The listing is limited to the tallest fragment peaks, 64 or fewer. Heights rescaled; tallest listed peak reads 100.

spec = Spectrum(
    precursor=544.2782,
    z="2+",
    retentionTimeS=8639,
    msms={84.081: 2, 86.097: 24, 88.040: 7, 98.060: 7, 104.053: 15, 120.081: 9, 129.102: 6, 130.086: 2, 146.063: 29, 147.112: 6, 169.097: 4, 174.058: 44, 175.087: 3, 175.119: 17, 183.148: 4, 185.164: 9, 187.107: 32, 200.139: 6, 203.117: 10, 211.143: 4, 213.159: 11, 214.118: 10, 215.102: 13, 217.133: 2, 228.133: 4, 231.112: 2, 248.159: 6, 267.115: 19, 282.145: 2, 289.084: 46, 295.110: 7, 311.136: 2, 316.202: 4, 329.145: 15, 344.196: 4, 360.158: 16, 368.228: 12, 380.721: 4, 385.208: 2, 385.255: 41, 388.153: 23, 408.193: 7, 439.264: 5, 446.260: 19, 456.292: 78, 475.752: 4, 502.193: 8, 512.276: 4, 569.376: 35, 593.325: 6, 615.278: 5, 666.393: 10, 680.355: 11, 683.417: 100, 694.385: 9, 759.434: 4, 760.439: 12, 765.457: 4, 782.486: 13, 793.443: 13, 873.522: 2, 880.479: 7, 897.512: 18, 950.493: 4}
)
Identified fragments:
* 175.12 = y1 +R
* 385.26 = y3 +PL
* 456.29 = y4 +A
* 569.38 = y5 +I
* 683.42 = y6 +N
* 782.49 = y7 +V
* 897.51 = y8 +D
* 368.23 = y3-NH3
* 439.26 = y4-NH3
* 666.39 = y6-NH3
* 765.46 = y7-NH3
* 880.48 = y8-NH3
* 169.10 = int(AP)
* 183.15 = int(PL-CO)
* 187.11 = int(DV-CO)
* 200.14 = int(NI-CO)
* 211.14 = int(PL)
* 214.12 = int(VN)
* 215.10 = int(DV)
* 228.13 = int(NI)
* 329.15 = int(DVN)
* 86.10 = imm L/I
* 88.04 = imm D
* 104.05 = imm M
Match: [+43.0058]-M[+15.9949]DVNIAPLR
Confidence in the match: 0.90
PTMs: carbamylation on the N-terminus and oxidation on M1; Molecular formula: C45H78N14O15S; Explained intensity: 55%; Source protein: PRA1 family protein 3 (ARL6IP5, O75915); Organism: Homo sapiens; Order taken from the database: P7-L8

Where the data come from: Species: Homo sapiens. Recorded for this sample: material: omental adipose tissue; method: label-free, Q Exactive. Cleaved with trypsin. Fragmentation was carried out by HCD.